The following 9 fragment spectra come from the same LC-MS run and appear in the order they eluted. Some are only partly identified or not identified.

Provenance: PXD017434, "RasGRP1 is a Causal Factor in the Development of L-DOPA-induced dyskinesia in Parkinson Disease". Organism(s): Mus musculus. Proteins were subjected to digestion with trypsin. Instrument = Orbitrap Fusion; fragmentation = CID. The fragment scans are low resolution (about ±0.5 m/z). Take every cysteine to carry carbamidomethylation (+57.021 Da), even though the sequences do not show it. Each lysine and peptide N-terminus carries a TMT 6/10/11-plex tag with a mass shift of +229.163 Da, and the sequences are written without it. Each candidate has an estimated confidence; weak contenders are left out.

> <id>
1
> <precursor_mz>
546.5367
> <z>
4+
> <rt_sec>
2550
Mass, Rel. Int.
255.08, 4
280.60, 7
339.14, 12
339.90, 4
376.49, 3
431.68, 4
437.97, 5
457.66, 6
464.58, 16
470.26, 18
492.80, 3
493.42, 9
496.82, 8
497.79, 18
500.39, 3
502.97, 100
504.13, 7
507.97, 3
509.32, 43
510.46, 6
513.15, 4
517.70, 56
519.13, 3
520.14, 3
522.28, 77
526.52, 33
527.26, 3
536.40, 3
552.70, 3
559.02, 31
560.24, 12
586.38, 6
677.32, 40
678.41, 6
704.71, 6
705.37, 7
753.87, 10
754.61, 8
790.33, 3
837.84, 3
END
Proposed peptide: HAAPAPSAKS(ph)S(ph)PSK (uncertain); or HAAPAPS(ph)AKSS(ph)PSK (uncertain); or HAAPAPS(ph)AKS(ph)SPSK (outside chance)
The fragments leave the site open.
Identified fragments for the leading candidate: 753.87: y9^2, 502.97: y9^3, 837.84: y11^2, 559.02: y11^3, 509.32: b3, 677.32: b5, 464.58: y8-H2O^3, 339.14: a1 or b5^2, 526.52: y10^3 or y11-H3PO4^3, 522.28: p-H3PO4^4, 510.46: b3 13C, 678.41: b5 13C

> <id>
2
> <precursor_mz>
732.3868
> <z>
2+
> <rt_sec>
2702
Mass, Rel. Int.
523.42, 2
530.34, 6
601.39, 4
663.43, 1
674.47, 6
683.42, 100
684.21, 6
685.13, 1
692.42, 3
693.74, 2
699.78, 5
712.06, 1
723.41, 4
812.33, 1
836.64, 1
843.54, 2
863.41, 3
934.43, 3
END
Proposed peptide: SHS(ph)LEAPGK (uncertain); or S(ph)HSLEAPGK (uncertain)
The fragments leave the site open.
Identified fragments for the leading candidate: 530.34: y3, 601.39: y4, 863.41: b5, 934.43: b6, 523.42: b3-H3PO4, 683.42: p-H3PO4^2, 723.41: p-H2O^2

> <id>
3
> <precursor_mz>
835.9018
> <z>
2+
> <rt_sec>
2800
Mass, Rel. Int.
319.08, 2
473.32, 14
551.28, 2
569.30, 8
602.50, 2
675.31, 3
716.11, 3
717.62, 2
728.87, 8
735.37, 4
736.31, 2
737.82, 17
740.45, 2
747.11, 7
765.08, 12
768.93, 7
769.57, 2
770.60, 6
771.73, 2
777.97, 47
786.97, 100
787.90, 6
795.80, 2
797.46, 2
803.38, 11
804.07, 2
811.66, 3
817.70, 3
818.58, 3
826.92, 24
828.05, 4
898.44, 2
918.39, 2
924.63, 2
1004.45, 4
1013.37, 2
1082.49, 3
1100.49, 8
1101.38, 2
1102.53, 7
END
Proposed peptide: THTPS(ph)PTS(ph)PK (uncertain); or THTPSPT(ph)S(ph)PK (outside chance); or THT(ph)PSPTS(ph)PK (outside chance); or THTPS(ph)PT(ph)SPK (outside chance)
The fragments leave the site open.
Identified fragments for the leading candidate: 473.32: y2, 1102.53: y7, 602.50: y8^2, 569.30: b3, 740.45: y5-H3PO4, 1004.45: y7-H3PO4, 551.28: b3-H2O, 735.37: b5-H3PO4, 1013.37: b7-H2O, 1100.49: b8-H3PO4, 786.97: p-H3PO4^2, 826.92: p-H2O^2, 736.31: b5-H3PO4 13C, 1101.38: b8-H3PO4 13C

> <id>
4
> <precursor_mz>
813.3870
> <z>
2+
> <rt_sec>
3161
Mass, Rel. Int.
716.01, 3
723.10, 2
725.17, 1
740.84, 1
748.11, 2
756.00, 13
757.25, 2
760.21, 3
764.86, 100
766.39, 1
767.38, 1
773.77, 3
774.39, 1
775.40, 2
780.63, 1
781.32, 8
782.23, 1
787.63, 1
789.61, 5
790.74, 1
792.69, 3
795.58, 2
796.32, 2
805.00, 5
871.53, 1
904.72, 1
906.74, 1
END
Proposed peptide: GGSSASLHNS(ph)LMR (outside chance); or GGSS(ph)ASLHNSLMR (outside chance); or GGS(ph)SASLHNSLMR (outside chance); or GGSSAS(ph)LHNSLMR (outside chance)
The fragments leave the site open.
Identified fragments for the leading candidate: 789.61: b7, 764.86: p-H3PO4^2, 790.74: b7 13C

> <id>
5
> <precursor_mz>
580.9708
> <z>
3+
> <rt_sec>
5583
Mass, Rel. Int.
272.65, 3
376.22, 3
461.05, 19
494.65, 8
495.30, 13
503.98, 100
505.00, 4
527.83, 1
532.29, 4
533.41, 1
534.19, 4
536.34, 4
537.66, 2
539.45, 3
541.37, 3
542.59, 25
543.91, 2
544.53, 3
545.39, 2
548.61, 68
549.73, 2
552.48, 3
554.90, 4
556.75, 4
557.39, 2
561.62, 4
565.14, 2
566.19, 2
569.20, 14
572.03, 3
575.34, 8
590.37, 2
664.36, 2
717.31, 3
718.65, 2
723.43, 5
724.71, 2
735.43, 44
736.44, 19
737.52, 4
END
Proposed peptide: DFATAPPTS(ph)PAK (favoured); or DFATAPPT(ph)SPAK (outside chance)
The fragments leave the site open.
Identified fragments for the leading candidate: 376.22: y1, 544.53: y3, 503.98: y7^2, 539.45: y8^2, 735.43: b5, 494.65: y7-H2O^2, 717.31: b5-H2O, 548.61: p-H3PO4^3, 736.44: b5 13C

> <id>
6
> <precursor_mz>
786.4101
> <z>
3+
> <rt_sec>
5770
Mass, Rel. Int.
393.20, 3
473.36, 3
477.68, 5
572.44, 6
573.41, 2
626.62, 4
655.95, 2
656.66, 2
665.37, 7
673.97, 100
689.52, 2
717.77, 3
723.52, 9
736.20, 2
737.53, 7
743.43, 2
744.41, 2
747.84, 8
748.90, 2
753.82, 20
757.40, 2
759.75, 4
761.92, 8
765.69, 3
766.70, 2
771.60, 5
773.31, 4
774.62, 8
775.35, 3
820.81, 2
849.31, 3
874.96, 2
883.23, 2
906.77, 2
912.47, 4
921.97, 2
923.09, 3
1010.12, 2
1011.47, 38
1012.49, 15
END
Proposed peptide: SPPDQSAVPNT(ph)PPSTPVK (favoured); or SPPDQSAVPNTPPST(ph)PVK (outside chance)
The fragments leave the site open.
Identified fragments for the leading candidate: 572.44: y3, 673.97: y10^2, 723.52: y11^2, 912.47: b7, 1011.47: b8, 874.96: y15-H3PO4^2, 573.41: y3 13C, 1012.49: b8 13C

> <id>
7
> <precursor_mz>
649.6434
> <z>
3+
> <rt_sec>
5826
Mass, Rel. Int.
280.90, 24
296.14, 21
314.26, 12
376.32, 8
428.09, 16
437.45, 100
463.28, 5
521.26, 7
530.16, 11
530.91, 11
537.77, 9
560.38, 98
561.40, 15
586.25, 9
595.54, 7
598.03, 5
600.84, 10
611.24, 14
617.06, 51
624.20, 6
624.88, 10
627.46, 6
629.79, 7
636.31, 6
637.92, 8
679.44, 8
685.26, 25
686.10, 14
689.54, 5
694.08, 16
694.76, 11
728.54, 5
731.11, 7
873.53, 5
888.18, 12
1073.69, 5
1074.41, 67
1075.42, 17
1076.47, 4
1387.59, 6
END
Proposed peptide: TSS(ph)SSEWPSEPSK (outside chance); or TSSS(ph)SEWPSEPSK (outside chance); or TS(ph)SSSEWPSEPSK (outside chance); or TSSSS(ph)EWPSEPSK (outside chance)
The fragments leave the site open.
Identified fragments for the leading candidate: 376.32: y1, 463.28: y2, 560.38: y3, 280.90: y3^2, 689.54: y4, 873.53: y6, 437.45: y6^2, 530.16: y7^2, 888.18: b6, 1074.41: b7, 1387.59: b10, 694.76: b10^2, 521.26: y7-H2O^2, 1073.69: b8-H3PO4, 685.26: b10-H2O^2, 617.06: p-H3PO4^3, 561.40: y3 13C, 1075.42: b7 13C

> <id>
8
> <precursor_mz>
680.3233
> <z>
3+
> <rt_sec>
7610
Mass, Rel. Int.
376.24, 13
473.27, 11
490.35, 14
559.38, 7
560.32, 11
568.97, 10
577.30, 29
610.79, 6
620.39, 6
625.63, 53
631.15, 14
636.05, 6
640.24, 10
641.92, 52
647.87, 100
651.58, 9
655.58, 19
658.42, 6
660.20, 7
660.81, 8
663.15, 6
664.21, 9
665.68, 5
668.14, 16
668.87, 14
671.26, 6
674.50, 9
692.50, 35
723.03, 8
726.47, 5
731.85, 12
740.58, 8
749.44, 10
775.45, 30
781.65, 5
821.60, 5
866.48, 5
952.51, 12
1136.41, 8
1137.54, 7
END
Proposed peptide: GGLYNSMDS(ph)LDSNK (favoured); or GGLYNS(ph)MDSLDSNK (outside chance)
The fragments leave the site open.
Identified fragments for the leading candidate: 376.24: y1, 490.35: y2, 577.30: y3, 692.50: y4, 620.39: b4, 821.60: b6, 952.51: b7, 731.85: b11^2, 775.45: b12^2, 473.27: y2-NH3, 559.38: y3-H2O, 560.32: y3-NH3, 1136.41: b9-H3PO4, 568.97: b9-H3PO4^2, 625.63: b10-H3PO4^2, 723.03: b11-H2O^2, 726.47: b12-H3PO4^2, 647.87: p-H3PO4^3

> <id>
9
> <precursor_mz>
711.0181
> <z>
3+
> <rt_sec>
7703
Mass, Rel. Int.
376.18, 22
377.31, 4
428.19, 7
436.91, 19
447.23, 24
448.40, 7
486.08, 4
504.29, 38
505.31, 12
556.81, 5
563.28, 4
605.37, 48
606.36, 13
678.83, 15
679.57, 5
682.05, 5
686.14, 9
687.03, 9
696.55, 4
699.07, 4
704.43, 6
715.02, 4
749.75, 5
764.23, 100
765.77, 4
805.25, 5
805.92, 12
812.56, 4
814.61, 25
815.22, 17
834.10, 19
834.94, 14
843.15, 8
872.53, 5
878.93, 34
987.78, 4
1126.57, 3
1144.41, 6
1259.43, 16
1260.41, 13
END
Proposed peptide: MSES(ph)LDTADPAVTGAK (favoured); or MS(ph)ESLDTADPAVTGAK (outside chance); or MSESLDT(ph)ADPAVTGAK (outside chance)
The fragments leave the site open.
Identified fragments for the leading candidate: 376.18: y1, 447.23: y2, 504.29: y3, 605.37: y4, 704.43: y5, 872.53: y7, 436.91: y7^2, 1144.41: b8, 1259.43: b9, 678.83: b10^2, 764.23: b12^2, 814.61: b13^2, 843.15: b14^2, 715.02: b12-H3PO4^2, 805.25: b13-H2O^2, 834.10: b14-H2O^2 or y14-NH3^2, 377.31: y1 13C, 448.40: y2 13C, 505.31: y3 13C, 606.36: y4 13C, 1260.41: b9 13C